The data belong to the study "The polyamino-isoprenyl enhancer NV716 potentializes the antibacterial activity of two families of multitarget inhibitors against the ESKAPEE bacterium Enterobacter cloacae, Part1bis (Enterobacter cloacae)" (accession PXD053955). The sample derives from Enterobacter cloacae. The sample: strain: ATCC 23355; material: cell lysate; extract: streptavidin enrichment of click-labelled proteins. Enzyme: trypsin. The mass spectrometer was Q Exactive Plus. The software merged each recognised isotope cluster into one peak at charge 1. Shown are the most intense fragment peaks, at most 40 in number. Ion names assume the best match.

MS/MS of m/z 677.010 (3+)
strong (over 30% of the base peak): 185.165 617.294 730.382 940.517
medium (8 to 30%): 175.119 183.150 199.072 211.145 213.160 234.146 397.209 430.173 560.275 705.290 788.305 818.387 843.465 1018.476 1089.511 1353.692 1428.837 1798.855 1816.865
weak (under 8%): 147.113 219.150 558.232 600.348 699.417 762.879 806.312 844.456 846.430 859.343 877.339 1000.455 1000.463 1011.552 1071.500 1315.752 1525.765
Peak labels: 940.517 = y8 | 185.165 = a2 | 730.382 = y6 | 617.294 = y5 | 213.160 = b2 | 1816.865 = y15 | 183.150 = int PL-CO | 397.209 = y3 | 234.146 = y2 | 560.275 = y4 | 211.145 = int PL | 430.173 = int EYH | 1798.855 = y15-H2O | 1089.511 = b9 | 1018.476 = b8 | 843.465 = y7 | 762.879 = y13²⁺ | 147.113 = y1 | 1011.552 = y9 | 1071.500 = b9-H2O | 558.232 = int EYHQ | 1000.455 = b8-H2O
ID: LVEYHQM(ox)TAPLIGYYSK (very strong, 98%)
Elemental formula: C94H141N21O27S
Matched intensity: 74%
Bond coverage: 11 of 16
Precursor neutral mass: 2028.008 Da